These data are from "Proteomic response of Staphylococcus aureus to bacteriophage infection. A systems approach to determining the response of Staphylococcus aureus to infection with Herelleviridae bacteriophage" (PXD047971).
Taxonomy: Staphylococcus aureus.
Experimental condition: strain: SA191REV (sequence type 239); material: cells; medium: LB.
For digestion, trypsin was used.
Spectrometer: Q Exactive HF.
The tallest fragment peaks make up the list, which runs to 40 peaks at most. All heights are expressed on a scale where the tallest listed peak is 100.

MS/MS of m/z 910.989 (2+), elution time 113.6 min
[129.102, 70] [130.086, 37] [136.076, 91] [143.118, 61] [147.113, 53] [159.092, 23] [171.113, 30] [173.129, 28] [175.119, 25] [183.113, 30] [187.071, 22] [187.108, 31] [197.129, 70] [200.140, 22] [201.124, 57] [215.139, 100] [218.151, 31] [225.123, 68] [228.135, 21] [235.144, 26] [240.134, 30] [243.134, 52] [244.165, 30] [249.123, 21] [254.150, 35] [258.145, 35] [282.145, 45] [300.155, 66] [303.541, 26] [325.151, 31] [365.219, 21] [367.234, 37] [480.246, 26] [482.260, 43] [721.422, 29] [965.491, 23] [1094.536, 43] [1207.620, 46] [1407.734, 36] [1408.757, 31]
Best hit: EIGISLLEEDKIDFAK picked at isotope +1
Reliability: 90%
Other possibilities: none
Molecular formula: C82H134N18O28
Neutral mass: 1819.963 Da (M+1 peak)
Stretches of unproven order: E1-I2, S5-L6, E9-D10, K11-I12
Assignments: {"y(1)-H2O": 129.102, "y(1)-NH3": 130.086, "int(IG-CO)": 143.118, "y(1)": 147.113, "int(IG)": 171.113, "y(2)-H2O": 200.140, "y(2)-NH3": 201.124, "a(2)": 215.139, "y(2)": 218.151, "b(2)-H2O": 225.123, "int(GIS-H2O)": 240.134, "b(2)": 243.134, "int(GIS)": 258.145, "b(3)-H2O": 282.145, "b(3)": 300.155, "y(3)": 365.219, "y(4)": 480.246, "b(5)-H2O": 482.260, "y(6)": 721.422, "y(8)": 965.491, "y(9)": 1094.536, "y(10)": 1207.620, "y(12)": 1407.734}